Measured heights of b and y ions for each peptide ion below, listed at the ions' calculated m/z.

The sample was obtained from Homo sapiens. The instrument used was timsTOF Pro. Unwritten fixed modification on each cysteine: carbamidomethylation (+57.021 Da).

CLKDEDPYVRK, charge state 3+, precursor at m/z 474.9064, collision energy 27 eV
<peaks>
MZ 274.122 INT 21 b2
MZ 303.214 INT 18 y2
MZ 323.647 INT 61 b5(2+)
MZ 331.703 INT 100 y5(2+)
MZ 381.160 INT 66 b6(2+)
MZ 402.217 INT 14 b3
MZ 402.282 INT 96 y3
MZ 517.244 INT 49 b4
MZ 565.346 INT 98 y4
MZ 575.299 INT 18 y9(2+)
MZ 638.803 INT 29 b10(2+)
MZ 646.286 INT 17 b5
MZ 662.398 INT 93 y5
MZ 761.313 INT 48 b6
MZ 777.425 INT 16 y6
MZ 906.468 INT 31 y7
</peaks>

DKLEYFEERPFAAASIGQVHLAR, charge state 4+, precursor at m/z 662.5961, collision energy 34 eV
<peaks>
MZ 244.129 INT 24 b2
MZ 246.156 INT 18 y2
MZ 248.653 INT 28 y4(2+)
MZ 357.213 INT 32 b3
MZ 359.240 INT 51 y3
MZ 390.727 INT 22 y7(2+)
MZ 447.269 INT 34 y8(2+)
MZ 486.256 INT 36 b4
MZ 490.785 INT 41 y9(2+)
MZ 496.299 INT 62 y4
MZ 595.367 INT 32 y5
MZ 605.791 INT 14 b9(2+)
MZ 649.319 INT 15 b5
MZ 654.317 INT 20 b10(2+)
MZ 723.426 INT 30 y6
MZ 727.851 INT 20 b11(2+)
MZ 780.448 INT 100 y7
MZ 796.388 INT 11 b6
MZ 797.452 INT 23 y15(2+)
MZ 798.888 INT 20 b13(2+)
MZ 834.407 INT 24 b14(2+)
MZ 861.974 INT 5 y16(2+)
MZ 877.923 INT 25 b15(2+)
MZ 893.532 INT 21 y8
MZ 925.430 INT 11 b7
MZ 926.495 INT 23 y17(2+)
MZ 934.465 INT 5 b16(2+)
MZ 962.976 INT 14 b17(2+)
MZ 980.564 INT 30 y9
MZ 1000.029 INT 25 y18(2+)
MZ 1051.601 INT 29 y10
MZ 1081.561 INT 24 y19(2+)
MZ 1122.638 INT 26 y11
MZ 1210.574 INT 6 b9
MZ 1340.743 INT 5 y13
</peaks>

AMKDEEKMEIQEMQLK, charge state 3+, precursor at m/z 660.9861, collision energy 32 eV
<peaks>
MZ 260.197 INT 44 y2
MZ 388.255 INT 10 y3
MZ 482.217 INT 42 b8(2+)
MZ 519.296 INT 9 y4
MZ 546.739 INT 9 b9(2+)
MZ 575.249 INT 53 b5
MZ 603.281 INT 84 b10(2+)
MZ 648.339 INT 36 y5
MZ 667.310 INT 26 b11(2+)
MZ 703.855 INT 57 y11(2+)
MZ 704.292 INT 41 b6
MZ 776.397 INT 43 y6
MZ 797.352 INT 100 b13(2+)
MZ 825.889 INT 72 y13(2+)
MZ 889.937 INT 61 y14(2+)
MZ 963.427 INT 21 b8
MZ 1018.524 INT 37 y8
MZ 1149.564 INT 34 y9
MZ 1205.554 INT 23 b10
</peaks>

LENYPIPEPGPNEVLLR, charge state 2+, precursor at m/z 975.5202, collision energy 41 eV
<peaks>
MZ 243.134 INT 34 b2
MZ 288.203 INT 16 y2
MZ 357.177 INT 69 b3
MZ 401.287 INT 16 y3
MZ 500.355 INT 24 y4
MZ 520.240 INT 48 b4
MZ 617.293 INT 51 b5
MZ 629.398 INT 6 y5
MZ 730.377 INT 100 b6
MZ 743.441 INT 15 y6
MZ 827.430 INT 27 b7
MZ 897.515 INT 26 y8
MZ 956.472 INT 50 b8
MZ 994.568 INT 77 y9
MZ 1123.611 INT 13 y10
MZ 1220.663 INT 31 y11
MZ 1333.747 INT 15 y12
MZ 1430.800 INT 13 y13
MZ 1549.753 INT 18 b14
</peaks>

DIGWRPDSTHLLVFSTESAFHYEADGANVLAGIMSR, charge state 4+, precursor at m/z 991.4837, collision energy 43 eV
<peaks>
MZ 262.151 INT 38 y2
MZ 374.213 INT 38 y7(2+)
MZ 393.191 INT 34 y3
MZ 563.297 INT 25 y5
MZ 583.273 INT 100 b10(2+)
MZ 634.334 INT 27 y6
MZ 639.815 INT 49 b11(2+)
MZ 696.357 INT 45 b12(2+)
MZ 725.373 INT 6 b6
MZ 745.891 INT 6 b13(2+)
MZ 747.418 INT 46 y7
MZ 819.425 INT 20 b14(2+)
MZ 840.400 INT 25 b7
MZ 846.487 INT 48 y8
MZ 862.941 INT 17 b15(2+)
MZ 927.432 INT 14 b8
MZ 960.530 INT 27 y9
MZ 961.465 INT 33 y18(2+)
MZ 1004.981 INT 17 y19(2+)
MZ 1021.503 INT 16 b18(2+)
MZ 1028.480 INT 30 b9
MZ 1088.588 INT 28 y11
MZ 1120.026 INT 47 y21(2+)
MZ 1130.555 INT 12 b20(2+)
MZ 1165.538 INT 13 b10
MZ 1237.076 INT 20 y23(2+)
MZ 1278.623 INT 6 b11
MZ 1286.610 INT 25 y24(2+)
MZ 1343.152 INT 15 y25(2+)
</peaks>

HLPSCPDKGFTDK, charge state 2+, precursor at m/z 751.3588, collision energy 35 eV
<peaks>
MZ 251.150 INT 82 b2
MZ 363.187 INT 87 y3
MZ 567.277 INT 100 y5
MZ 595.266 INT 24 b5
MZ 692.318 INT 60 b6
MZ 695.372 INT 58 y6
MZ 907.452 INT 47 y8
MZ 1251.567 INT 56 y11
MZ 1364.651 INT 22 y12
</peaks>

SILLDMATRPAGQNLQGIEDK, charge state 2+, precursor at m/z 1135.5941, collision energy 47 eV
<peaks>
MZ 262.140 INT 70 y2
MZ 391.182 INT 80 y3
MZ 504.266 INT 44 y4
MZ 561.288 INT 100 y5
MZ 1001.545 INT 58 b9
</peaks>

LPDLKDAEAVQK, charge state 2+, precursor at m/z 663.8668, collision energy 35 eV
<peaks>
MZ 326.171 INT 60 b3
MZ 374.240 INT 63 y3
MZ 445.277 INT 15 y4
MZ 567.350 INT 36 b5
MZ 645.357 INT 57 y6
MZ 682.377 INT 29 b6
MZ 753.414 INT 64 b7
MZ 760.384 INT 97 y7
MZ 882.457 INT 35 b8
MZ 888.479 INT 29 y8
MZ 953.494 INT 55 b9
MZ 1001.563 INT 36 y9
MZ 1052.562 INT 100 b10
MZ 1116.589 INT 29 y10
</peaks>

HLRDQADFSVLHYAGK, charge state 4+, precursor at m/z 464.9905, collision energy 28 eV
<peaks>
MZ 275.171 INT 100 y3
MZ 361.191 INT 96 b6(2+)
MZ 418.704 INT 61 b7(2+)
MZ 438.235 INT 15 y4
MZ 492.238 INT 48 b8(2+)
MZ 535.754 INT 52 b9(2+)
MZ 575.294 INT 54 y5
MZ 688.378 INT 27 y6
MZ 721.374 INT 26 b6
MZ 836.401 INT 30 b7
</peaks>

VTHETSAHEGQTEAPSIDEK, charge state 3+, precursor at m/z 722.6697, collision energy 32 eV
<peaks>
MZ 276.155 INT 10 y2
MZ 338.182 INT 23 b3
MZ 344.679 INT 12 y6(2+)
MZ 380.198 INT 13 y7(2+)
MZ 391.182 INT 21 y3
MZ 432.204 INT 9 b8(2+)
MZ 467.225 INT 23 b4
MZ 495.243 INT 24 y9(2+)
MZ 496.725 INT 32 b9(2+)
MZ 504.266 INT 17 y4
MZ 525.236 INT 23 b10(2+)
MZ 568.273 INT 13 b5
MZ 589.265 INT 31 b11(2+)
MZ 591.298 INT 14 y5
MZ 639.789 INT 34 b12(2+)
MZ 652.304 INT 31 y12(2+)
MZ 655.305 INT 9 b6
MZ 688.351 INT 100 y6
MZ 704.310 INT 15 b13(2+)
MZ 720.834 INT 17 y13(2+)
MZ 726.342 INT 7 b7
MZ 739.829 INT 30 b14(2+)
MZ 756.352 INT 23 y14(2+)
MZ 759.388 INT 45 y7
MZ 788.355 INT 10 b15(2+)
MZ 799.868 INT 23 y15(2+)
MZ 831.871 INT 7 b16(2+)
MZ 850.392 INT 14 y16(2+)
MZ 863.401 INT 3 b8
MZ 888.413 INT 29 b17(2+)
MZ 888.431 INT 24 y8
MZ 914.913 INT 22 y17(2+)
MZ 945.927 INT 19 b18(2+)
MZ 983.443 INT 37 y18(2+)
MZ 989.479 INT 8 y9
MZ 992.443 INT 16 b9
MZ 1010.448 INT 7 b19(2+)
MZ 1049.465 INT 3 b10
MZ 1117.537 INT 11 y10
MZ 1174.559 INT 11 y11
MZ 1177.523 INT 8 b11
MZ 1278.571 INT 13 b12
MZ 1303.601 INT 20 y12
MZ 1478.651 INT 7 b14
</peaks>

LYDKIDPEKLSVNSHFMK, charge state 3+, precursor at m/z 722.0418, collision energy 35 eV
<peaks>
MZ 277.155 INT 79 b2
MZ 278.153 INT 48 y2
MZ 374.697 INT 37 b6(2+)
MZ 392.182 INT 61 b3
MZ 425.222 INT 8 y3
MZ 431.716 INT 33 y7(2+)
MZ 475.232 INT 16 y8(2+)
MZ 520.277 INT 81 b4
MZ 531.774 INT 37 y9(2+)
MZ 551.793 INT 43 b9(2+)
MZ 562.281 INT 54 y4
MZ 595.821 INT 17 y10(2+)
MZ 608.335 INT 51 b10(2+)
MZ 633.361 INT 37 b5
MZ 649.313 INT 30 y5
MZ 651.851 INT 39 b11(2+)
MZ 701.385 INT 9 b12(2+)
MZ 708.869 INT 78 y12(2+)
MZ 748.388 INT 83 b6
MZ 763.356 INT 100 y6
MZ 766.382 INT 66 y13(2+)
MZ 822.924 INT 14 y14(2+)
MZ 845.440 INT 9 b7
MZ 862.424 INT 30 y7
MZ 870.452 INT 8 b15(2+)
MZ 886.972 INT 7 y15(2+)
MZ 943.986 INT 7 b16(2+)
MZ 944.485 INT 87 y16(2+)
MZ 949.456 INT 65 y8
MZ 974.483 INT 14 b8
MZ 1009.506 INT 27 b17(2+)
MZ 1026.017 INT 7 y17(2+)
MZ 1062.540 INT 30 y9
MZ 1102.578 INT 48 b9
MZ 1190.635 INT 28 y10
</peaks>